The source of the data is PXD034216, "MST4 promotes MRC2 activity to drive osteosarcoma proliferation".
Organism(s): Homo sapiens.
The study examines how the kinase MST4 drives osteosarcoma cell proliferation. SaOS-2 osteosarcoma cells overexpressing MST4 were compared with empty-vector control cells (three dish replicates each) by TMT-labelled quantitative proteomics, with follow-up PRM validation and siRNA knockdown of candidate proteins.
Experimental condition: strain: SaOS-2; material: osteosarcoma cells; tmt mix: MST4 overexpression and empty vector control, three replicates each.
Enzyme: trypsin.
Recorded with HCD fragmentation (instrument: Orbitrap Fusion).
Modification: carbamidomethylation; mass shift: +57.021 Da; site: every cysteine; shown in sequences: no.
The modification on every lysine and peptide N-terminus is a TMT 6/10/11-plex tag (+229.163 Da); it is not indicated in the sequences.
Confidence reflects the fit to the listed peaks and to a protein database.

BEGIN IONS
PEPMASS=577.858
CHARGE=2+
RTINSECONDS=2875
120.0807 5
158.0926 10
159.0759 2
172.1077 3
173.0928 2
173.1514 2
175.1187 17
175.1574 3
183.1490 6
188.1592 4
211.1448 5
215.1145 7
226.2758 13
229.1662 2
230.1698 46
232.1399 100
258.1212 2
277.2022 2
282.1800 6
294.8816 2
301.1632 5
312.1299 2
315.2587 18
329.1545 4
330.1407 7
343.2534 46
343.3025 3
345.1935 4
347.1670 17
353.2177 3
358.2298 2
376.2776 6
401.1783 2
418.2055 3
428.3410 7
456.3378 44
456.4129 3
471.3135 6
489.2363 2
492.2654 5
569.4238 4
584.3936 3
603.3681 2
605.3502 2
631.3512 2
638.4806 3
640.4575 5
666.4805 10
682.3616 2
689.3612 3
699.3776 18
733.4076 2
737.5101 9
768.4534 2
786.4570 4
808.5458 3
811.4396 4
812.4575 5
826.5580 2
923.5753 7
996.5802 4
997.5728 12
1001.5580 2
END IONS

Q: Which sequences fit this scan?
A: LLPLAAN[+0.9840]GR
Reliability: almost certain, 99%
Close rivals: n/a

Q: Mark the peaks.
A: 158.0926 [y(1)-17], 175.1187 [y(1)], 183.1490 [int(LP-28)], 211.1448 [int(LP)], 215.1145 [y(2)-17], 230.1698 [tag ion], 232.1399 [y(2)], 282.1800 [int(PLA)], 315.2587 [a(1)], 329.1545 [y(3)-18], 330.1407 [y(3)-17], 343.2534 [b(1)], 347.1670 [y(3)], 353.2177 [int(PLAA)], 401.1783 [y(4)-17], 418.2055 [y(4)], 428.3410 [a(2)], 456.3378 [b(2)], 489.2363 [y(5)], 638.4806 [a(4)], 666.4805 [b(4)], 699.3776 [y(7)], 737.5101 [b(5)], 808.5458 [b(6)], 812.4575 [y(8)], 923.5753 [b(7)]

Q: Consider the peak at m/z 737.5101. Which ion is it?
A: The peak at m/z 737.5101 belongs to b(5), i.e. the first 5 residues (LLPLA), charge 1+.

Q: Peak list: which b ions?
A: b1, b2, b4, b5, b6 and b7.

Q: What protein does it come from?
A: UPF0598 protein C8orf82 (C8orf82, Q6P1X6), residues 145 to 153.

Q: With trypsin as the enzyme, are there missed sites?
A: Zero.